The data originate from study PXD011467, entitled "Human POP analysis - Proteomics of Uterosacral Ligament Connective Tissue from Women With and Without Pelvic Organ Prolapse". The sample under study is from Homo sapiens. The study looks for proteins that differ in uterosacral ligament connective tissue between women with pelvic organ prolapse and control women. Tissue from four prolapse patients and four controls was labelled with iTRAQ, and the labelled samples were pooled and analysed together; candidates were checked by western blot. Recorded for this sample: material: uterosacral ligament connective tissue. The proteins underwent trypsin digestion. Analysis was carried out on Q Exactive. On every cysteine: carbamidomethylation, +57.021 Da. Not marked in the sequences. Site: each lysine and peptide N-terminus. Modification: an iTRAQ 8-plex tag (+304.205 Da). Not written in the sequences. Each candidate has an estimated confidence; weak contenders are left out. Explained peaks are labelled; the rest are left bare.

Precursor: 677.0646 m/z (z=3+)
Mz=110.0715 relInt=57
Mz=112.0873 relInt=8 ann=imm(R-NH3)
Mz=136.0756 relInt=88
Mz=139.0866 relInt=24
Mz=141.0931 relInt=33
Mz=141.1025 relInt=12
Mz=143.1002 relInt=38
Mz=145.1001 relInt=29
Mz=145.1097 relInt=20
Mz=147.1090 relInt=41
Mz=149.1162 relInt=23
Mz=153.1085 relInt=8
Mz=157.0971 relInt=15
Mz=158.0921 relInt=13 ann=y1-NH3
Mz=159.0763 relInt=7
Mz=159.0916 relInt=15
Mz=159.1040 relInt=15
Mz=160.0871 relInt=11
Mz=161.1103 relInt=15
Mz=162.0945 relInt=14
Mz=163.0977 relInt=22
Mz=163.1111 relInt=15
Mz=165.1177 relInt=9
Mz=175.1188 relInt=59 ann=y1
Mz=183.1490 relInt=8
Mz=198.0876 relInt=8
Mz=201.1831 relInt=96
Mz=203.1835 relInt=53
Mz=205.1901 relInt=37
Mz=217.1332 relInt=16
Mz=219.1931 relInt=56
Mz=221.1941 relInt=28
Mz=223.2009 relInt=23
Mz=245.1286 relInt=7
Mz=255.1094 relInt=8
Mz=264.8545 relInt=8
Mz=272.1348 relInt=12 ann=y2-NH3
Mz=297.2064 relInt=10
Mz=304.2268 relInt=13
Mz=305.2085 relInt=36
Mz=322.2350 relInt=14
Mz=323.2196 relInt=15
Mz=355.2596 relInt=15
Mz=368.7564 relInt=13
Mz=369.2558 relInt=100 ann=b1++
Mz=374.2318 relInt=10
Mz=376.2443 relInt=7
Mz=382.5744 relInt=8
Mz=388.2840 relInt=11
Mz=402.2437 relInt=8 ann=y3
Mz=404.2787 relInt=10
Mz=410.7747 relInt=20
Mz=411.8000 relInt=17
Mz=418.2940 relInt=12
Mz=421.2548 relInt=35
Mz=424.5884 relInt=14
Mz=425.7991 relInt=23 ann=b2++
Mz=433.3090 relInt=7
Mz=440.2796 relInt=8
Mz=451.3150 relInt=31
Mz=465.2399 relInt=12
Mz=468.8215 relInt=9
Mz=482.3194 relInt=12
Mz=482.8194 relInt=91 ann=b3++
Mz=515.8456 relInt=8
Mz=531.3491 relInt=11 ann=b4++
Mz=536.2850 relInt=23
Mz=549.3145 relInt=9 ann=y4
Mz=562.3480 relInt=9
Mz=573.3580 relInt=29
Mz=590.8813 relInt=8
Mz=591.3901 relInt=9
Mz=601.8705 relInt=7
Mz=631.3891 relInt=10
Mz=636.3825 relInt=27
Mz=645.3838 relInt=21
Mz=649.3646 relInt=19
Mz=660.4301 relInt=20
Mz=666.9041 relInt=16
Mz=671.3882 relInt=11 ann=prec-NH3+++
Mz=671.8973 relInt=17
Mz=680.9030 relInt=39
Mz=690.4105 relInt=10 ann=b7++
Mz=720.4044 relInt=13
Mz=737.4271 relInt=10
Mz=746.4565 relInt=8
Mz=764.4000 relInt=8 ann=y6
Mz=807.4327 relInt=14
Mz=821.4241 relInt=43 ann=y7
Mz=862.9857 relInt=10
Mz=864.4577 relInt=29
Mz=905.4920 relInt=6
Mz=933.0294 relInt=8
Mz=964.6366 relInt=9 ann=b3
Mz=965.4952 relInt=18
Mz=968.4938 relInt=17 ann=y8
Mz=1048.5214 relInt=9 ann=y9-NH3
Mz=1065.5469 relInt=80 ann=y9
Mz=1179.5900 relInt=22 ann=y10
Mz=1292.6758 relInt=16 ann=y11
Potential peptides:
1. KLNPFGNTFLNR - 0.99
Error: -0.5 ppm
Share of listed intensity explained: 26%
Cleavages seen: 10 of 11
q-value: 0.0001
Order not fixed by the main ion series: L10-N11